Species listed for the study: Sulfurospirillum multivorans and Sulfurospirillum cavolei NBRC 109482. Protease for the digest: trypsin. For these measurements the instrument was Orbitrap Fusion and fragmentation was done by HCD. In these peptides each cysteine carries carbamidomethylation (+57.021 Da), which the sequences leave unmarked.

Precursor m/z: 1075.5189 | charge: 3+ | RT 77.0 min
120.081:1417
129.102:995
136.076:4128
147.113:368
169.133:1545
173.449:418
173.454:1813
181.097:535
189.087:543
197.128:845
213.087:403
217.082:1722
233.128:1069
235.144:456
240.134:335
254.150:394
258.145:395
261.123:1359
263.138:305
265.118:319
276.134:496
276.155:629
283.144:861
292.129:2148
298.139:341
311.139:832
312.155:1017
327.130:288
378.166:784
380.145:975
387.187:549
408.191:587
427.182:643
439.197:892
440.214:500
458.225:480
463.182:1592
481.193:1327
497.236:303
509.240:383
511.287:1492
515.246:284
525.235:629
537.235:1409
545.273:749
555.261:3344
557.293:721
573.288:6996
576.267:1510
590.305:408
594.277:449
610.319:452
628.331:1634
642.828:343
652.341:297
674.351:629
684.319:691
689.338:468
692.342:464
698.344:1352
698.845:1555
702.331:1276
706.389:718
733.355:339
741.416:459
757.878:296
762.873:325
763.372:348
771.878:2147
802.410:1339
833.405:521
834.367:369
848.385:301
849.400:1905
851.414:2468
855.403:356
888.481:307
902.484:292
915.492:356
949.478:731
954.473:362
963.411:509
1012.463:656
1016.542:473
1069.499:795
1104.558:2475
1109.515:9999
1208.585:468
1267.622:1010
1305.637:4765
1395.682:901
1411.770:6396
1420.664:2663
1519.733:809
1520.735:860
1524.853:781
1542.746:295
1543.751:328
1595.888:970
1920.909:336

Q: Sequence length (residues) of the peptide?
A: The peptide is 27 residues long.

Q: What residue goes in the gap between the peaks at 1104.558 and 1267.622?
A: The residue matching the gap of 163.064 is tyrosine (Y), residue mass 163.063.

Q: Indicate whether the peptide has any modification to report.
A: None.

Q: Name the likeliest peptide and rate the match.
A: SEYTIKEPGVYQFYVDPVPYFEPAEEK
Confidence: almost certain
Not ruled out: nothing close

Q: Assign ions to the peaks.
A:
* 120.08 = imm. F
* 129.10 = y1-H2O
* 136.08 = imm. Y
* 147.11 = y1
* 169.13 = internal PV-CO
* 189.09 = a2
* 197.13 = internal PV
* 213.09 = internal DP
* 217.08 = b2
* 233.13 = internal PY-CO
* 235.14 = internal VY-CO
* 254.15 = internal PGV
* 258.15 = y2-H2O
* 261.12 = internal PY
* 263.14 = internal VY
* 265.12 = internal YT
* 276.13 = internal QF
* 276.16 = y2
* 283.14 = internal FY-CO
* 292.13 = internal YQ
* 298.14 = internal EPA
* 311.14 = internal FY
* 312.16 = internal VDP
* 378.17 = internal YVD
* 380.15 = b3
* 387.19 = y3-H2O
* 408.19 = internal PYF
* 427.18 = internal EPAE
* 439.20 = internal YQF
* 458.23 = y4-H2O
* 463.18 = b4-H2O
* 481.19 = b4
* 525.24 = internal FYVD
* 537.24 = internal PYFE
* 545.27 = internal PGVYQ
* 555.26 = y9 2+
* 573.29 = y5
* 576.27 = b5-H2O
* 594.28 = b5
* 684.32 = y6-H2O
* 689.34 = b12-H2O 2+
* 692.34 = internal PGVYQF
* 698.34 = b12 2+
* 698.85 = b12 2+ iso1
* 702.33 = y6
* 733.36 = internal PVPYFE
* 762.87 = b13-H2O 2+
* 763.37 = b13-H2O 2+ iso1
* 771.88 = b13 2+
* 833.41 = b7-H2O
* 849.40 = y7
* 851.41 = b7
* 1012.46 = y8
* 1104.56 = b10
* 1109.52 = y9
* 1208.59 = y10
* 1267.62 = b11
* 1305.64 = y11
* 1395.68 = b12
* 1420.66 = y12
* 1519.73 = y13
* 1520.74 = y13 iso1
* 1542.75 = b13
* 1543.75 = b13 iso1